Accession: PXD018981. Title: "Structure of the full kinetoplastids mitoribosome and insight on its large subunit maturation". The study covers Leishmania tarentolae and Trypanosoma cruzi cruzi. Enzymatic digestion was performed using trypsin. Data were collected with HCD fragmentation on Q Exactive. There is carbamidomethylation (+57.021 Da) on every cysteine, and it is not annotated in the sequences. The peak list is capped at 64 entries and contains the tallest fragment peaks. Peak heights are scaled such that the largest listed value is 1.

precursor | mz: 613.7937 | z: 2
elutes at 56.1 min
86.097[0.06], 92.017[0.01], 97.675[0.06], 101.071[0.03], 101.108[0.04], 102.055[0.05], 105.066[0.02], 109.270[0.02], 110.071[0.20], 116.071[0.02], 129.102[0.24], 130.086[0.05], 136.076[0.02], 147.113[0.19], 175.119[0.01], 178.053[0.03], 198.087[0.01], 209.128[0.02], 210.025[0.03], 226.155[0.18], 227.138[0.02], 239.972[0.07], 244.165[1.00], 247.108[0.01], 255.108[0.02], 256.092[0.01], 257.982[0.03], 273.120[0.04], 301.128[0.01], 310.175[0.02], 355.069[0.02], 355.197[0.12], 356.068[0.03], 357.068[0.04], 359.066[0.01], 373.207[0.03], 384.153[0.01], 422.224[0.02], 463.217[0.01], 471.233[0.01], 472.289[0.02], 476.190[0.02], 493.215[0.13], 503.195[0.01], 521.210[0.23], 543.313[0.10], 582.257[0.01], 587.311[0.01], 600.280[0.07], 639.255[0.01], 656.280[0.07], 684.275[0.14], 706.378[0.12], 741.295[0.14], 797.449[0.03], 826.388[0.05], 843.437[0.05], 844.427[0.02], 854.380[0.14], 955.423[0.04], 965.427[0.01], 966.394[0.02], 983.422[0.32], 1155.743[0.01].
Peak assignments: 147.113 y1+, 244.165 y2+, 373.207 y3+, 543.313 y5+, 706.378 y6+, 843.437 y7+, 422.224 y7++, 256.092 b3+, 384.153 b4+, 521.210 b5+, 684.275 b6+, 741.295 b7+, 854.380 b8+, 983.422 b9+, 129.102 y1-H2O+, 130.086 y1-NH3+, 226.155 y2-H2O+, 227.138 y2-NH3+, 355.197 y3-H2O+, 503.195 b5-H2O+, 966.394 b9-NH3+, 493.215 a5+, 656.280 a6+, 826.388 a8+, 955.423 a9+, 255.108 GSQ-H2O internal, 273.120 GSQ internal, 301.128 HY internal, 463.217 YGLE internal, 471.233 HYGL internal, 86.097 imm L/I, 101.071 imm Q, 101.108 imm K, 102.055 imm E, 110.071 imm H, 136.076 imm Y
Peptide: [-17.0265]-QGSQHYGLEPK
Posterior probability: 99%
Precursor error: +0.1 ppm
Share of listed intensity explained: 85%
Backbone bonds with an ion: 8 of 10
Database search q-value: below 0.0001
Taxon: Leishmania tarentolae
Observed mass: 1225.573 Da